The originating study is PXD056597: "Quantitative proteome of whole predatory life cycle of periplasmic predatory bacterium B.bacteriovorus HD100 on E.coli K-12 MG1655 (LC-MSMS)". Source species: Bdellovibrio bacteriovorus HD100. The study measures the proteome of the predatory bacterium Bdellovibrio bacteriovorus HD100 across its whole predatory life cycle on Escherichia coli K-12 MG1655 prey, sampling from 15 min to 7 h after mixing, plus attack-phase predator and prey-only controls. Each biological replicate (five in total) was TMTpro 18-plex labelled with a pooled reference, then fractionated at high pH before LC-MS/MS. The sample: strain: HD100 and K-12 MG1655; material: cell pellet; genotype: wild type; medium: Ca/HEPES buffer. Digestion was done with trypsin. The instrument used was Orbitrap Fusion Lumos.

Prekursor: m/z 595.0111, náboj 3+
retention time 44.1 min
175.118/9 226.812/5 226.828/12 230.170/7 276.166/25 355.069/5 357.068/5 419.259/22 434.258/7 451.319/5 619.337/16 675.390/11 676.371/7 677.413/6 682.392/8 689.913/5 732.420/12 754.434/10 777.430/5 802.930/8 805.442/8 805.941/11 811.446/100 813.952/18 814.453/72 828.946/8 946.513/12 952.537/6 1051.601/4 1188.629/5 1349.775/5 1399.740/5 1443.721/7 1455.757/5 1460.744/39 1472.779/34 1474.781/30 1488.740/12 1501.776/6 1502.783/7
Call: [+304.2071]-EGQLVDK[+304.2071]ETR
How sure: 0.99
Next best: none in contention
PTMs: a TMTpro tag on the N-terminus and a TMTpro tag on K7 | Molecular formula: C64[13C]14H133N17[15N]4O25 | Error: -1.0 ppm | Matched intensity: 37% | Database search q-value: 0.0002 | Measured neutral mass: 1782.011 Da | Order not shown by the fragments: G2-Q3
Peaks accounted for:
175.118	y1
276.166	y2
419.259	y4^2+
434.258	b1
619.337	b3
675.390	y9^2+
689.913	b7^2+
732.420	b4
754.434	b8^2+
814.453	b5-17
946.513	b6
952.537	y5
1051.601	y6
1349.775	y9